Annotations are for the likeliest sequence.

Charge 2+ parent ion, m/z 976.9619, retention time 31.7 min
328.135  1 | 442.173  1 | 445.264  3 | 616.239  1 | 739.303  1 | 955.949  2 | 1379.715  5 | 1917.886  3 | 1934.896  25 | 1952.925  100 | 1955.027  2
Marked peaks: 445.264 [y3 +NRR]; 1379.715 [y13]; 442.173 [b4-NH3]; 1952.925 [prec]
Shortlist:
- QQAMDSIAATAAAYDNRR, probability 0.60
- other, probability 0.40
Measured neutral mass: 1951.909 Da

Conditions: The sample analysed here came from Caulobacter vibrioides NA1000. Experimental condition: strain: NA1000; material: whole cells. Digestion enzyme: trypsin. Instrument used: timsTOF Pro.